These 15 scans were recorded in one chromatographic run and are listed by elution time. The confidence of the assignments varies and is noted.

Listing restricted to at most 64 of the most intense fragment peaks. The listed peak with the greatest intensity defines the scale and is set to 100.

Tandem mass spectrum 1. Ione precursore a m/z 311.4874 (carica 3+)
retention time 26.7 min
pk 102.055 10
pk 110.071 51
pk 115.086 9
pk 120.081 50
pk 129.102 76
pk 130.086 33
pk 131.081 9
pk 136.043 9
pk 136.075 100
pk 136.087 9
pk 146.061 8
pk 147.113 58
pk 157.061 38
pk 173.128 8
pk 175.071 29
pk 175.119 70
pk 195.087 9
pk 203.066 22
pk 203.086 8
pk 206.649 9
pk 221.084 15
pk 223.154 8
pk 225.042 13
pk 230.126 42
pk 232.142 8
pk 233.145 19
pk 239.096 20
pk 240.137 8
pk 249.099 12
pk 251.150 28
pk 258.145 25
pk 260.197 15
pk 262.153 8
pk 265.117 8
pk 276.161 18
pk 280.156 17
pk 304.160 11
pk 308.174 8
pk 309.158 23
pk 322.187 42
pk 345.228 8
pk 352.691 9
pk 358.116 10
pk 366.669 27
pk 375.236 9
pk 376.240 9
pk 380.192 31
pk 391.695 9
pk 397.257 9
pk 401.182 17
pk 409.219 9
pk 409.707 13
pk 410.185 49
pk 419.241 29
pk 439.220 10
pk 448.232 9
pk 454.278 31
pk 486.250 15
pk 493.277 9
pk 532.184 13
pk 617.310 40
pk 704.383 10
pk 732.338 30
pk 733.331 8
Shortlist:
#1 TVHADFSR (prob. 50%)
What each peak is: {"y1": 175.119, "y2": 262.153, "y6": 732.338, "y6 2+": 366.669, "b4": 409.219, "a2": 173.128, "immonium H": 110.071, "immonium F": 120.081}

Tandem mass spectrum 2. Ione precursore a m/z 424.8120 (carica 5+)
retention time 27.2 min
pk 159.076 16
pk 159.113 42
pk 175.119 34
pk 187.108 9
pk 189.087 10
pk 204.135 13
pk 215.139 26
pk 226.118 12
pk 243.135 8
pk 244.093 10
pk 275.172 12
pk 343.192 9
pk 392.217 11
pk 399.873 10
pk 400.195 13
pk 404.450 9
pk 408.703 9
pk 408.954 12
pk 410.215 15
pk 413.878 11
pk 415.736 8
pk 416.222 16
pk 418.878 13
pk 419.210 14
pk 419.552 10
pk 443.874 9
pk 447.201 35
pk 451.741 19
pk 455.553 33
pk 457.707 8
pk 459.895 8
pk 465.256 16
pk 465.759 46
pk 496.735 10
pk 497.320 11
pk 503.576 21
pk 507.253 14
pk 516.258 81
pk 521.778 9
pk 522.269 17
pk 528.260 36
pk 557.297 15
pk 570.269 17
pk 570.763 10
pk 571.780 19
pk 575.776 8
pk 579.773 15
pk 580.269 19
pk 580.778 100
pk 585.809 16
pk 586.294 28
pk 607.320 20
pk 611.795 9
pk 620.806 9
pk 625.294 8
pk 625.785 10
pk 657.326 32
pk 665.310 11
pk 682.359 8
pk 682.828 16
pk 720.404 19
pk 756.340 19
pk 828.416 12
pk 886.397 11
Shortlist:
#1 VASRPSSAPQFVHGNDHASR (prob. 90%)
Precursor mass error: -3.4 ppm | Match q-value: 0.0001 | Stretches of unproven order: V1-A8, P9-Q10, G14-S19
What each peak is: {"y1": 175.119, "y7": 756.340, "y8 2+": 447.201, "y9 2+": 496.735, "y10 2+": 570.269, "y12 2+": 682.828, "y12 3+": 455.553, "y11-H2O 2+": 625.294, "y11-NH3 2+": 625.785}

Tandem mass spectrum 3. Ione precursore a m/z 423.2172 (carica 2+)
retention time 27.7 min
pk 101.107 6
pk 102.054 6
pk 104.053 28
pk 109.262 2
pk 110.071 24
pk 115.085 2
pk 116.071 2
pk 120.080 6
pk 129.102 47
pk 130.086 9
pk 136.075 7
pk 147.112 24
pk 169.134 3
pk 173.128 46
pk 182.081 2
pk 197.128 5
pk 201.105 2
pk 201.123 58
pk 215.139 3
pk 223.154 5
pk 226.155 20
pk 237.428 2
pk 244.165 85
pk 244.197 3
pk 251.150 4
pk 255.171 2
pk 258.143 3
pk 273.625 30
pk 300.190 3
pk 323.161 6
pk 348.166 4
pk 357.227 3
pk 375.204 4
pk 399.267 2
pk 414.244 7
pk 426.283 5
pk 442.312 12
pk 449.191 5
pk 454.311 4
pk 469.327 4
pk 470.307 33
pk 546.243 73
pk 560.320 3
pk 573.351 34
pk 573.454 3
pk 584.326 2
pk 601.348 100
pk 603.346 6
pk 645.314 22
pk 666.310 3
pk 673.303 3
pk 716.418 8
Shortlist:
#1 TVVPGC(+57.02)GR (prob. 80%)
What each peak is: {"y4": 449.191, "y5": 546.243, "y5 2+": 273.625, "y6": 645.314, "y6 2+": 323.161, "b2": 201.123, "b3": 300.190, "a2": 173.128}

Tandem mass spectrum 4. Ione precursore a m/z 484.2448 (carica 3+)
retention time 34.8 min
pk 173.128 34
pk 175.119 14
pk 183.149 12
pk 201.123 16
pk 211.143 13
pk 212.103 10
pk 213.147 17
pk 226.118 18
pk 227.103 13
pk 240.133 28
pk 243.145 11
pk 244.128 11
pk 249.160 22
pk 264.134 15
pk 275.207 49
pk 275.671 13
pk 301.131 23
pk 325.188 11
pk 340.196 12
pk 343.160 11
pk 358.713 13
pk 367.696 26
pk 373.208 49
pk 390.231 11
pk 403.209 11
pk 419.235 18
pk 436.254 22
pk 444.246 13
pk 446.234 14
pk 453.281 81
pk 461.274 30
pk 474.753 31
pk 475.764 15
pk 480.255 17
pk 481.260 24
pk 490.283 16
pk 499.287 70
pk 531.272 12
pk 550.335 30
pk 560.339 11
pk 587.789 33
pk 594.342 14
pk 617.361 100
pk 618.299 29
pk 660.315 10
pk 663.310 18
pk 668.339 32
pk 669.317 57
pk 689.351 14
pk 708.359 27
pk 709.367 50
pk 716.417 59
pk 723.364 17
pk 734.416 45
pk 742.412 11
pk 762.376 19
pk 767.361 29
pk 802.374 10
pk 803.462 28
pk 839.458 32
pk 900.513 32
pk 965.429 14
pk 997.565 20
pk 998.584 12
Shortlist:
#1 LYDRDVASSAPEK (prob. 99%)
Precursor mass error: +1.8 ppm | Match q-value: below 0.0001 | Stretches of unproven order: D3-D5, A7-S8, P11-K13
What each peak is: {"y3": 373.208, "y4": 444.246, "y5": 531.272, "y7": 689.351, "y11 2+": 587.789, "y12 2+": 669.317, "b5": 663.310, "b6": 762.376, "y12-H2O 2+": 660.315, "a2": 249.160}
Probable co-eluting peptide: KNPLPPSVGVADKK (3+, m/z 483.95): b2 243.145, y2 275.207, b3 340.196, b4 453.281, y4 461.274, b5 550.335, y5 560.339, y6 617.361, b7 734.416, y8 803.462, y9 900.513, y10 997.565

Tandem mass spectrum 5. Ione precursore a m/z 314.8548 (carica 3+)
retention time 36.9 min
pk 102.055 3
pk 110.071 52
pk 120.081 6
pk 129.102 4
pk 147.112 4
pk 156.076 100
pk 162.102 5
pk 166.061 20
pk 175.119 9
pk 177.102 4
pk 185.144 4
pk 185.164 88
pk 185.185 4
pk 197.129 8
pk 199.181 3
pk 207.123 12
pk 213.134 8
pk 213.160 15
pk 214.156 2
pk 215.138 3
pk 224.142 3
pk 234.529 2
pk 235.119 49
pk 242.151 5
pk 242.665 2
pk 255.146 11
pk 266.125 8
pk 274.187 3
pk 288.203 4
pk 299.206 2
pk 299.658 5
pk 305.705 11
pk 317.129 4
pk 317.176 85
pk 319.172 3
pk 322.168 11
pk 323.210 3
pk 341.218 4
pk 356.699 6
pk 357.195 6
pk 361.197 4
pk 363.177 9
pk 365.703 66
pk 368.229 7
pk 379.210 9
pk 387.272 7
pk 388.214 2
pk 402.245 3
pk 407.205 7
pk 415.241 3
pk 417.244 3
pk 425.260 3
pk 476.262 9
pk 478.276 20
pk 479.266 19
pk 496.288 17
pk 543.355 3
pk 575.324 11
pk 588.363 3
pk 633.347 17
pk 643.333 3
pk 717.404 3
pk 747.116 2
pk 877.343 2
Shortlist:
#1 LVPHQLVH (prob. 99%)
Precursor mass error: -2.2 ppm | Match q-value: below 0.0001 | Stretches of unproven order: none
What each peak is: {"y1": 156.076, "y2": 255.146, "y3": 368.229, "y4": 496.288, "y5": 633.347, "y5 2+": 317.176, "y6 2+": 365.703, "y7 2+": 415.241, "b2": 213.160, "b4 2+": 224.142, "b5": 575.324, "y4-H2O": 478.276, "y4-NH3": 479.266, "a2": 185.164, "internal VP": 197.129, "internal PH-CO": 207.123, "internal QL-CO": 214.156, "internal PH": 235.119, "internal QL": 242.151, "internal HQ": 266.125, "internal QLV": 341.218, "internal PHQ": 363.177, "internal HQL": 379.210, "internal PHQL": 476.262, "immonium H": 110.071}

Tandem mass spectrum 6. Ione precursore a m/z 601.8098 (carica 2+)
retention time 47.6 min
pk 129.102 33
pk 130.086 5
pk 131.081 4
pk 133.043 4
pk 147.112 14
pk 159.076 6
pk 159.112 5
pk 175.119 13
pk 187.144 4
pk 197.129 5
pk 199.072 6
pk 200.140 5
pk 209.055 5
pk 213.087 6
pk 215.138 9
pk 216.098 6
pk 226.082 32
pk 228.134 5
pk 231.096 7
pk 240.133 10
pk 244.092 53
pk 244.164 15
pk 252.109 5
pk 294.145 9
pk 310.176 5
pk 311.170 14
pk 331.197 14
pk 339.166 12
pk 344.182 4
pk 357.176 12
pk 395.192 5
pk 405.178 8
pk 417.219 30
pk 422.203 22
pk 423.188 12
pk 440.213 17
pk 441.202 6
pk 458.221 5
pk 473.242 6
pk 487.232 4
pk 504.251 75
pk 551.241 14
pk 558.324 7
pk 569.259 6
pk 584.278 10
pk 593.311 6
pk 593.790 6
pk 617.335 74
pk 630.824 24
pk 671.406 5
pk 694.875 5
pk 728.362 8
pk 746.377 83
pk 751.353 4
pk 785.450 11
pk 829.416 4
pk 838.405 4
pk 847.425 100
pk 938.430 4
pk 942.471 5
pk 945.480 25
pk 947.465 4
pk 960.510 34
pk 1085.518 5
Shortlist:
#1 ASVC(+57.02)NLQVSPK (prob. 90%)
Precursor mass error: -6.2 ppm | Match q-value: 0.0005 | Stretches of unproven order: A1-S2, Q7-V8
What each peak is: {"y1": 147.112, "y2": 244.164, "y3": 331.197, "y5": 558.324, "y6": 671.406, "y7": 785.450, "y8": 945.480, "y8 2+": 473.242, "b2": 159.076, "y1-H2O": 129.102, "y1-NH3": 130.086, "b3-H2O": 240.133, "a2": 131.081, "immonium C(cam)": 133.043}
Probable co-eluting peptide: ENLTELSGGQR (2+, m/z 602.30): y1 175.119, b2 244.092, b3 357.176, y4 417.219, b4 458.221, y5 504.251, y6 617.335, y7 746.377, y8 847.425, y9 960.510

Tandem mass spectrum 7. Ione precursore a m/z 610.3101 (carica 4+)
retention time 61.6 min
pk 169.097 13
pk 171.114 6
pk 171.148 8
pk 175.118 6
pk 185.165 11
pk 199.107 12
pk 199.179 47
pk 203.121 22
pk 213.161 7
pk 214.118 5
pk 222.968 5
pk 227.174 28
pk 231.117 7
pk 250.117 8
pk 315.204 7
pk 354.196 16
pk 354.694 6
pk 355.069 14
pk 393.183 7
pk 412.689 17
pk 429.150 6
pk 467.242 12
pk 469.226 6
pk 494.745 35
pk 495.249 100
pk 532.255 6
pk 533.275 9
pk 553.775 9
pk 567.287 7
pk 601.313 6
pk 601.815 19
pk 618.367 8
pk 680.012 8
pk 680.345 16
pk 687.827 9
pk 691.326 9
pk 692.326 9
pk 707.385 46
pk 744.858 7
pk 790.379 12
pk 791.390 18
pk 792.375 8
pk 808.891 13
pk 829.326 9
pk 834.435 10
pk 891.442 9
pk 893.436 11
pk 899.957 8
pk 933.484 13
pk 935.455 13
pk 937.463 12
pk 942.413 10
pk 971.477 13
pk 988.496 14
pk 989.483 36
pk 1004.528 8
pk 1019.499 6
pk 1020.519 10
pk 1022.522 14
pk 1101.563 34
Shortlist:
#1 LLSSPAAMSQTHLPAPEPGTHPAK (prob. 90%)
Precursor mass error: -12.7 ppm | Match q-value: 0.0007 | Stretches of unproven order: P5-A6, S9-L13, P16-E17, P18-H21, P22-K24
What each peak is: {"y3": 315.204, "y7": 707.385, "y7 2+": 354.196, "y9": 933.484, "y9 2+": 467.242, "y10": 1004.528, "y11": 1101.563, "y16 2+": 834.435, "y17 2+": 899.957, "y18 2+": 935.455, "y20 2+": 1019.499, "y20 3+": 680.012, "y22 4+": 553.775, "b2": 227.174, "y17-NH3 2+": 891.442, "a2": 199.179, "y20 3+ 13C": 680.345}

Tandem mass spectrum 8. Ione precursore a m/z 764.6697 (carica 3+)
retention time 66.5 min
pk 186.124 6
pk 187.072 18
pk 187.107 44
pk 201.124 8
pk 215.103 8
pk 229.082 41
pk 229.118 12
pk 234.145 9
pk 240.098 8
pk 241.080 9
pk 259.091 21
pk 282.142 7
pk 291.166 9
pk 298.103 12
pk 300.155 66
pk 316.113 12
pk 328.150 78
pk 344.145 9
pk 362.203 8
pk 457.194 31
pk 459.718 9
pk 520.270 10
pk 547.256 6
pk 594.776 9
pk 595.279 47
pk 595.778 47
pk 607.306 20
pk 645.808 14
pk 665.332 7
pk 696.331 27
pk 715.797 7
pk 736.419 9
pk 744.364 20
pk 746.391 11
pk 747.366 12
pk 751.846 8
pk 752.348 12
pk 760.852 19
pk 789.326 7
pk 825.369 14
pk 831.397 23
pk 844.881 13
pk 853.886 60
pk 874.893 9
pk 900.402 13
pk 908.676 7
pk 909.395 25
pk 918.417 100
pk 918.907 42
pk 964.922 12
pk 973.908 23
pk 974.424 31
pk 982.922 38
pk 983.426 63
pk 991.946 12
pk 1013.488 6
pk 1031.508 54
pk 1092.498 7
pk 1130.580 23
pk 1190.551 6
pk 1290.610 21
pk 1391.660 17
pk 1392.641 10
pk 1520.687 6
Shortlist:
#1 (+42.01)-ADVEEGEETC(+57.02)VLSSHSGTAGSK (prob. 99%)
Precursor mass error: +0.6 ppm | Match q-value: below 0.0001 | Stretches of unproven order: A1-D2, G17-T18, S21-K22
What each peak is: {"y2": 234.145, "y3": 291.166, "y4": 362.203, "y6": 520.270, "y7": 607.306, "y8": 744.364, "y9": 831.397, "y10": 918.417, "y10 2+": 459.718, "y11": 1031.508, "y12": 1130.580, "y13": 1290.610, "y13 2+": 645.808, "y14": 1391.660, "y14 2+": 696.331, "y15": 1520.687, "y15 2+": 760.852, "y16 2+": 825.369, "y17 2+": 853.886, "y19 2+": 982.922, "b2": 229.082, "b3": 328.150, "b4": 457.194, "y15-H2O 2+": 751.846, "y15-NH3 2+": 752.348, "y17-H2O 2+": 844.881, "y18-H2O 2+": 909.395, "y19-NH3 2+": 974.424, "a3": 300.155, "internal EG": 187.072, "internal DV-CO": 187.107, "internal LS": 201.124, "internal DV": 215.103, "internal VE": 229.118, "internal EE-H2O": 241.080, "internal EE": 259.091, "internal EEG-H2O": 298.103, "internal EEG": 316.113, "internal DVE": 344.145, "y19 2+ 13C": 983.426}

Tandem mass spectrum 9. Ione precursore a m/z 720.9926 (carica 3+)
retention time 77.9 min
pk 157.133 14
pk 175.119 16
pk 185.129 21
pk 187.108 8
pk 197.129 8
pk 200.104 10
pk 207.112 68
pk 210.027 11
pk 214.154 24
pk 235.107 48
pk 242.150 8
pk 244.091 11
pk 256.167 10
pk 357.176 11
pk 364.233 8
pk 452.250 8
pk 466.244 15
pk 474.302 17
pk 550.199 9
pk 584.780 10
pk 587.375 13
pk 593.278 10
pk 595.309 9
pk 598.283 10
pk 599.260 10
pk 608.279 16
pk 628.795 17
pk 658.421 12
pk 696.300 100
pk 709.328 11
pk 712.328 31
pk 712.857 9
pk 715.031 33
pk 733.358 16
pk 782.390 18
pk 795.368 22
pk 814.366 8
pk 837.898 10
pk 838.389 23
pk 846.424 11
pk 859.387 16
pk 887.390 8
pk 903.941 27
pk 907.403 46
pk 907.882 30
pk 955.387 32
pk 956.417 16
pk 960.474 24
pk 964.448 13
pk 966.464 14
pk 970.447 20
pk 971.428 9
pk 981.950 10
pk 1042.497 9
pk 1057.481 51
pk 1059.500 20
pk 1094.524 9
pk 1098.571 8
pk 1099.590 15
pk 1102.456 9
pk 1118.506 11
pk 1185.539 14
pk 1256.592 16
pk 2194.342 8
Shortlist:
#1 SFIPKEDQNFC(+57.02)VPC(+57.02)YEK (prob. 90%)
Precursor mass error: -4.5 ppm | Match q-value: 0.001 | Stretches of unproven order: S1-F2, P4-N9, C14-K17
What each peak is: {"y4": 599.260, "y5": 696.300, "y6": 795.368, "y7": 955.387, "y8": 1102.456, "y14 2+": 907.403, "b2": 235.107, "b9": 1059.500, "b9-NH3": 1042.497, "a2": 207.112, "internal PC(+57.02)YE": 550.199, "internal PKEDQ": 598.283, "internal PKEDQN": 712.328}

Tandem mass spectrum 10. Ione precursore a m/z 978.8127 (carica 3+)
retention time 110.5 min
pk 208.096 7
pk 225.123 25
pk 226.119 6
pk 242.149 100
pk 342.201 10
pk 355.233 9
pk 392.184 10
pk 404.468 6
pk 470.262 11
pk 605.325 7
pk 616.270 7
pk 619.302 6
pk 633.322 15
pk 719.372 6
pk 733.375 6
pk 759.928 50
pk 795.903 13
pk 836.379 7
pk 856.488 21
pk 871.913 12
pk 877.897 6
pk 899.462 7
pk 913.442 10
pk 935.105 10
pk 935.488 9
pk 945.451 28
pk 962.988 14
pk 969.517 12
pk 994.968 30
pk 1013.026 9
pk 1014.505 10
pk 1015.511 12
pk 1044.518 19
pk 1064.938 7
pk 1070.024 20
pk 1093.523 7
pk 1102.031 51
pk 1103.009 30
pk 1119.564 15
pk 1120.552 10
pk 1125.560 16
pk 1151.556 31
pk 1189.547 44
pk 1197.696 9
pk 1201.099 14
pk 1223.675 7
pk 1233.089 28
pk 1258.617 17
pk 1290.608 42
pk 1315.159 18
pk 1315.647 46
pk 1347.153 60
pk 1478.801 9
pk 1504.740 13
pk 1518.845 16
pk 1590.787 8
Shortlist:
#1 LQLDYVDVVFANRPDPNTPM(+15.99)EETVR (prob. 99%)
Precursor mass error: -2.3 ppm | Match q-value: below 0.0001 | Stretches of unproven order: L1-Q2, N12-D15, P16-M20, E21-R25
What each peak is: {"y10": 1189.547, "y14 2+": 836.379, "y15 2+": 871.913, "y16 2+": 945.451, "y17 2+": 994.968, "y18 2+": 1044.518, "y19 2+": 1102.031, "y21 2+": 1233.089, "y22 2+": 1290.608, "y23 2+": 1347.153, "b2": 242.149, "b3": 355.233, "b4": 470.262, "b5": 633.322, "b20 2+": 1151.556, "y19-CH4SO 2+": 1070.024, "y19-NH3 2+": 1093.523, "b2-NH3": 225.123, "b16-NH3 2+": 913.442, "a5": 605.325}

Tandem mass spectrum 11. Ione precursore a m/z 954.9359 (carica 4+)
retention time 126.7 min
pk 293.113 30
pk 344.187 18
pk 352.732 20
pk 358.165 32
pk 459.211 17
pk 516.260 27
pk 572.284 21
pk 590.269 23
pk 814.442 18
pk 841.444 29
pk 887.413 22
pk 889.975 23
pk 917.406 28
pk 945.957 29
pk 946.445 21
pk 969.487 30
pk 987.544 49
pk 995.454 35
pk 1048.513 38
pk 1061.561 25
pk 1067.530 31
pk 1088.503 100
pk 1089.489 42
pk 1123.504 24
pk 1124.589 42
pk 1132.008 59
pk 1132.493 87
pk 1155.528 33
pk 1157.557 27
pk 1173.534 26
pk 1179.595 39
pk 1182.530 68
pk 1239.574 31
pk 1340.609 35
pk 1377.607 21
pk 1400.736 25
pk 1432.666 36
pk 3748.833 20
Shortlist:
#1 SGQNNSVFTLYELTSGEDTEDEEFHGLDEATLLR (prob. 90%)
Precursor mass error: -3.7 ppm | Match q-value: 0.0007 | Stretches of unproven order: S1-L10, Y11-E12, G16-E17, D18-T19, E20-E22, E23-F24, G26-R34
What each peak is: {"y9": 987.544, "y10": 1124.589, "y12": 1400.736, "y15 2+": 887.413, "y17 2+": 995.454, "y19 2+": 1088.503, "y20 2+": 1132.008, "y21 2+": 1182.530, "b10": 1048.513, "b12": 1340.609, "y20-NH3 2+": 1123.504, "y21-H2O 2+": 1173.534, "y25-H2O 2+": 1432.666, "b9-H2O": 917.406, "internal YE": 293.113}

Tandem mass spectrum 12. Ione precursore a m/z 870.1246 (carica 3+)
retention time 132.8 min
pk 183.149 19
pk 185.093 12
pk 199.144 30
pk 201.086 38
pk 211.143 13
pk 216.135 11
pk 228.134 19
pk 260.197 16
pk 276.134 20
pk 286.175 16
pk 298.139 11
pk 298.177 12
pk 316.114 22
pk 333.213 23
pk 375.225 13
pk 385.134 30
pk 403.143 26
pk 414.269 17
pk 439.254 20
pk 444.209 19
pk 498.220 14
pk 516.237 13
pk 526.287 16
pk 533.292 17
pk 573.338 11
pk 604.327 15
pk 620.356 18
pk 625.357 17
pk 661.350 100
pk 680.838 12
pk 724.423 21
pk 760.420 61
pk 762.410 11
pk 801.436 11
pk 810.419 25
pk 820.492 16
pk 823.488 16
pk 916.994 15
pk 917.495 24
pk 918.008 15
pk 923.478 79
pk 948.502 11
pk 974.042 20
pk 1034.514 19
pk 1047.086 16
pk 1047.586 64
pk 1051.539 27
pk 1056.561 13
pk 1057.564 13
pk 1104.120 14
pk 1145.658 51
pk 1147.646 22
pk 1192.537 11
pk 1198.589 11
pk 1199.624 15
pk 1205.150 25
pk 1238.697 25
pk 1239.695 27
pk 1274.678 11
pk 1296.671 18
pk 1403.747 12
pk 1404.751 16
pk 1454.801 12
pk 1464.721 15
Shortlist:
#1 AEDSIFLTISKEEPDIFQLVSVK (prob. 90%)
Precursor mass error: -6.3 ppm | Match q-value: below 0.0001 | Stretches of unproven order: A1-E2, F6-L7, T8-K11, P14-I16, F17-V20, S21-K23
What each peak is: {"y3": 333.213, "y7": 820.492, "y10": 1145.658, "y10 2+": 573.338, "y11": 1274.678, "y12": 1403.747, "y16 2+": 916.994, "y18 2+": 1047.086, "b2": 201.086, "b3": 316.114, "b4": 403.143, "b5": 516.237, "y4-H2O": 414.269, "y14-NH3 2+": 801.436, "b4-H2O": 385.134, "b5-H2O": 498.220, "internal VSV": 286.175, "y16 2+ 13C": 917.495, "y12 13C": 1404.751}

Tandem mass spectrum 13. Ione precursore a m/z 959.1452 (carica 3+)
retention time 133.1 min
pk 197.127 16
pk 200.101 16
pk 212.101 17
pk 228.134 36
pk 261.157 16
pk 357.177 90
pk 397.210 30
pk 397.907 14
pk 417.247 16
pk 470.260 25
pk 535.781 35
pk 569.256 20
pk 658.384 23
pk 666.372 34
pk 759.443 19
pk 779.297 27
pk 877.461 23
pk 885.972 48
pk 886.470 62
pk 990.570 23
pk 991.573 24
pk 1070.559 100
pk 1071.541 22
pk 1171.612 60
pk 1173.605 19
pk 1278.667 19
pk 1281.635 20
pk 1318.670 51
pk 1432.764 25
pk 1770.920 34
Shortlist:
#1 VQELPVPSEAC(+57.02)AYLFTPEWLQGVNK (prob. 90%)
Precursor mass error: -4.3 ppm | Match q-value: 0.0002 | Stretches of unproven order: V1-Q2, P5-V6, P7-A12, Y13-L14, P17-W19, L20-Q21, G22-V23, N24-K25
What each peak is: {"y2": 261.157, "y4": 417.247, "y6": 658.384, "y9": 1070.559, "y9 2+": 535.781, "y10": 1171.612, "y11": 1318.670, "b2": 228.134, "b3": 357.177, "b4": 470.260, "b6": 666.372, "b12": 1281.635, "internal PV": 197.127}

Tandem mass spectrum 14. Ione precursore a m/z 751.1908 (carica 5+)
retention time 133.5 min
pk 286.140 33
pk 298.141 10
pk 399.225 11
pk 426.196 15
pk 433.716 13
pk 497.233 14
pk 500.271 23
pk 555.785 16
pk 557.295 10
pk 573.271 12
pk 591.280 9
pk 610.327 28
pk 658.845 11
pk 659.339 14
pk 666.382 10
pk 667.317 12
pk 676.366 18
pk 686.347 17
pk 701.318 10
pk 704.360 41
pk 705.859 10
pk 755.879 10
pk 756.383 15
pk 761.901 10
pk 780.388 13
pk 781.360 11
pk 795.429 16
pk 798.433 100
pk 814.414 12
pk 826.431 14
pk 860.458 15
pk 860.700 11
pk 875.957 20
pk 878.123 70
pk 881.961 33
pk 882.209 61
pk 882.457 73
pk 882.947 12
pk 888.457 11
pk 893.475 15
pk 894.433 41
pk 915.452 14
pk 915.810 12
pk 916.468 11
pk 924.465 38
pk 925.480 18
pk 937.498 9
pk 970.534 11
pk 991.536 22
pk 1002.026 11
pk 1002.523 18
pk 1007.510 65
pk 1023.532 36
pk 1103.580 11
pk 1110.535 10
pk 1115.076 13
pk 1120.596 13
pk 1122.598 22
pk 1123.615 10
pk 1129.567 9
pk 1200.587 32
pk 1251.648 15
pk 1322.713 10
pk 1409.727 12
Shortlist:
#1 GGLSDDHVLILPIGHYQSVVELSAEVVEEVEKYK (prob. 90%)
Precursor mass error: -4.8 ppm | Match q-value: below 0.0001 | Stretches of unproven order: G1-V8, P12-S18, S23-A24, V30-K34
What each peak is: {"y5": 666.382, "y6": 795.429, "y7": 924.465, "y8": 1023.532, "y9": 1122.598, "y10": 1251.648, "y12": 1409.727, "y13 2+": 761.901, "y14 2+": 826.431, "y15 2+": 875.957, "y16 2+": 925.480, "y23 3+": 878.123, "y24 3+": 915.810, "b8": 781.360, "b9": 894.433, "b10": 1007.510, "b11": 1120.596, "internal AEVV": 399.225}

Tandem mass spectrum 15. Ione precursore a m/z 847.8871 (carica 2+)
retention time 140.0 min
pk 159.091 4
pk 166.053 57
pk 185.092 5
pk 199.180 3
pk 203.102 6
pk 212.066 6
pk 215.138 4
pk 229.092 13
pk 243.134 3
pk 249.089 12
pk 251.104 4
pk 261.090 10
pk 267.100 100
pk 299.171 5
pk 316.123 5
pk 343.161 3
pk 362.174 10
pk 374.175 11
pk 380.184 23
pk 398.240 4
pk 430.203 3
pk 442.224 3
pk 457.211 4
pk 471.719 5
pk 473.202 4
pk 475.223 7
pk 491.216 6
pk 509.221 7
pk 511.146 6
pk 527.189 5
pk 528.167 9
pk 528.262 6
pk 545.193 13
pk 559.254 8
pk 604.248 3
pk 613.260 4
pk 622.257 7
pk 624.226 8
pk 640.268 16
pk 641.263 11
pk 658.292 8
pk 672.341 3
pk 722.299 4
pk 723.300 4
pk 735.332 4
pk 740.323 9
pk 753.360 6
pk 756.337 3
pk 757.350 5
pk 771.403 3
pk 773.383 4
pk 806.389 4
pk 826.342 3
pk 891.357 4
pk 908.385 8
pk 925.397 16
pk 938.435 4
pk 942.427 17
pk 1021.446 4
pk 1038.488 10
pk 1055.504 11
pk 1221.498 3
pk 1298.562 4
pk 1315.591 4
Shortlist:
#1 NNSNDIVNAIMELTM(+15.99) (prob. 99%)
Precursor mass error: -3.2 ppm | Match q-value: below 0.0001 | Stretches of unproven order: N4-D5, I6-V7, N8-A9
What each peak is: {"y1": 166.053, "y2": 267.100, "y3": 380.184, "y4": 509.221, "y5": 640.268, "y6": 753.360, "y8": 938.435, "b2": 229.092, "b3": 316.123, "b5": 545.193, "b7": 757.350, "b9": 942.427, "b10": 1055.504, "b12": 1315.591, "y2-CH4SO": 203.102, "y2-H2O": 249.089, "y3-H2O": 362.174, "y4-H2O": 491.216, "y5-H2O": 622.257, "y6-H2O": 735.332, "y7-H2O": 806.389, "b2-NH3": 212.066, "b5-H2O": 527.189, "b5-NH3": 528.167, "b7-NH3": 740.323, "b9-NH3": 925.397, "b10-NH3": 1038.488, "b12-NH3": 1298.562, "internal LT": 215.138, "internal EL": 243.134, "internal ME": 261.090, "internal NAI": 299.171, "internal NDI": 343.161, "internal IME": 374.175, "internal IVNA": 398.240, "internal MELT": 475.223}

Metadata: Organism(s): Cricetulus griseus. Proteins were cut into peptides with trypsin. Which instrument and fragmentation? Orbitrap Eclipse and HCD.